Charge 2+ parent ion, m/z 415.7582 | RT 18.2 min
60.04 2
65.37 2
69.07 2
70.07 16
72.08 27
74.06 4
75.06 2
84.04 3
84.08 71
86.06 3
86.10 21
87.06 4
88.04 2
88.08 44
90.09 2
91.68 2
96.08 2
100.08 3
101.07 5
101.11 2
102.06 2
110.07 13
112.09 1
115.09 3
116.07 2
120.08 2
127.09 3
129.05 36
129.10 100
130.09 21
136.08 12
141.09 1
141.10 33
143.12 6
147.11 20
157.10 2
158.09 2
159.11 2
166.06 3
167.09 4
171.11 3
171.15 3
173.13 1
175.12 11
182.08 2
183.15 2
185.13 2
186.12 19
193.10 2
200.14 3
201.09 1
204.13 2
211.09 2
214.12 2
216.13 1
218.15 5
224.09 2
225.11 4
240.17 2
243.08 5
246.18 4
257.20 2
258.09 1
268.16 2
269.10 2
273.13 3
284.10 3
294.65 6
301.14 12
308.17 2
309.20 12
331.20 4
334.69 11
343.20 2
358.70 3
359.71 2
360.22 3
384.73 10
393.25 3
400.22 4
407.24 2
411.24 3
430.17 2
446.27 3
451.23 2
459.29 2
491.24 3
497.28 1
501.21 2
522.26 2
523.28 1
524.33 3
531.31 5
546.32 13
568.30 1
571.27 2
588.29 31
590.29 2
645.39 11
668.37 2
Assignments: y1 at 147.11; y2 at 246.18; y3 at 360.22; y4 at 459.29; y5 at 546.32; y6 at 645.39; b1 at 186.12; y1-H2O at 129.10; y1-NH3 at 130.09; y3-NH3 at 343.20; b2-NH3 at 268.16; b5-NH3 at 568.30; a2 at 257.20; parent-NH3++ at 407.24; immonium S at 60.04; immonium V at 72.08; immonium K-NH3 at 84.08; immonium N at 87.06; immonium K at 101.11
Potential peptides:
* (cam)-KVSVNVK | 0.85
Modified residues: carbamidomethylation on the N-terminus | Chemical formula: C36H67N11O11 | Theoretical neutral mass: 829.5022 Da | Backbone bonds with an ion: 6 of 6 | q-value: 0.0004 | Precursor neutral mass: 829.502 Da | Stretches of unproven order: none

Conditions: Sample details: material: lung. Enzyme: trypsin. MS2 fragmentation method: HCD.